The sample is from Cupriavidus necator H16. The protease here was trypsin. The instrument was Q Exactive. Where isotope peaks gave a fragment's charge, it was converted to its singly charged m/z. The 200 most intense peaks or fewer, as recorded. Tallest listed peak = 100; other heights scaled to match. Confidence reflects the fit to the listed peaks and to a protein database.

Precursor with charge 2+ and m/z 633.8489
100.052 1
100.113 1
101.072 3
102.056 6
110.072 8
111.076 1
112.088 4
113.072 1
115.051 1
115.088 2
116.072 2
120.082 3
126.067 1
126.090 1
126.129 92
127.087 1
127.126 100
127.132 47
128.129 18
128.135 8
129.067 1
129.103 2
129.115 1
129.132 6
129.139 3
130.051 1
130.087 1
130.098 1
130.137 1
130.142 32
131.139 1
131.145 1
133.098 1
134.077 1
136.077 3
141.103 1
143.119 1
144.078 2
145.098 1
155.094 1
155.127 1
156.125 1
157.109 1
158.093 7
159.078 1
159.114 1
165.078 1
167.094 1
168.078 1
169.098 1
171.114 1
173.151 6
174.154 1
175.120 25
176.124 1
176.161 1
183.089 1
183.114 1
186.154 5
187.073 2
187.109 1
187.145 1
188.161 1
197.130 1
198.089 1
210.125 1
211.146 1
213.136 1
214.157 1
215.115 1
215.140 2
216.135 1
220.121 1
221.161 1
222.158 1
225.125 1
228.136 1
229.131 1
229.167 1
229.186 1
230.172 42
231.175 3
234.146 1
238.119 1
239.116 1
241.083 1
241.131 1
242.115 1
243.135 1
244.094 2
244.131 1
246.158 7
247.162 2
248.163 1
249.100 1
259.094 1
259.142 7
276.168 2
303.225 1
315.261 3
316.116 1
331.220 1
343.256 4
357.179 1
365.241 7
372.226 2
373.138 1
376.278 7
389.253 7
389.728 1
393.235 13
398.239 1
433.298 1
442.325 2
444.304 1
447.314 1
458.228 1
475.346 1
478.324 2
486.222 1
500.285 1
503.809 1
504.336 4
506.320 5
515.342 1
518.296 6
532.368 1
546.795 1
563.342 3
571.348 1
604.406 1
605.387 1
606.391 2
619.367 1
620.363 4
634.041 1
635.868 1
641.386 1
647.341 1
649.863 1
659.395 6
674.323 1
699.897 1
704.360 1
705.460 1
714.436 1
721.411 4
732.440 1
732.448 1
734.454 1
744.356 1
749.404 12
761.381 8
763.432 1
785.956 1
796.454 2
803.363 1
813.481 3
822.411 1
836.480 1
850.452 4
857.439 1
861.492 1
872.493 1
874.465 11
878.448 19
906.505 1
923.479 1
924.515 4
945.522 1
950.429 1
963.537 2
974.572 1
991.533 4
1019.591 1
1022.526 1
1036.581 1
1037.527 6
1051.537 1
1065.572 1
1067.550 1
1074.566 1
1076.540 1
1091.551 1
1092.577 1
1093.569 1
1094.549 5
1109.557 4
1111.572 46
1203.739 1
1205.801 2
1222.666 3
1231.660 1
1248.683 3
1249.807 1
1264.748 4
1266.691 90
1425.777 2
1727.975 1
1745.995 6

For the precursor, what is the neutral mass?
The neutral mass is 1265.683 Da, from (m/z − 1.00728) × 2.

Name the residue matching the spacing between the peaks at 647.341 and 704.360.
A difference of 57.019 is observed; it matches glycine (G), residue mass 57.021.

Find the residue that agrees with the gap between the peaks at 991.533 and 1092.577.
The difference is 101.044, which corresponds to threonine (T), residue mass 101.048.

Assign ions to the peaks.
imm E = 102.056, imm R-NH3 = 112.088, tag reporter = 126.129, tag reporter = 127.126, tag reporter = 127.132, tag reporter = 128.129, tag reporter = 128.135, imm R = 129.115, tag reporter = 129.132, tag reporter = 129.139, tag reporter = 130.137, tag reporter = 130.142, tag reporter = 131.139, tag reporter = 131.145, imm Y = 136.077, y(1)-H2O = 157.109, y(1)-NH3 = 158.093, y(1) = 175.120, y(1) isotope = 176.124, internal LGG = 228.136, intact tag = 230.172, intact tag isotope = 231.175, internal GGE = 244.094, y(2)-NH3 = 259.142, y(2) = 276.168, internal GEE = 316.116, internal LGGE = 357.179, a(1) = 365.241, y(3)-NH3 = 372.226, internal GGEE = 373.138, y(3) = 389.253, b(1) = 393.235, a(2) = 478.324, y(4)-H2O = 500.285, b(2) = 506.320, y(4) = 518.296, b(3) = 563.342, b(4) = 620.363, y(5) = 647.341, y(6) = 704.360, a(5) = 721.411, y(7)-NH3 = 744.356, b(5) = 749.404, y(7) = 761.381, a(6) = 850.452, y(8)-NH3 = 857.439, y(8) = 874.465, b(6) = 878.448, a(7) = 963.537, b(7) = 991.533, b(8)-H2O = 1074.566, b(8) = 1092.577, prec = 1266.691

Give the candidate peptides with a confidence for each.
(tmt)-YLGGEELTR
Conf.: high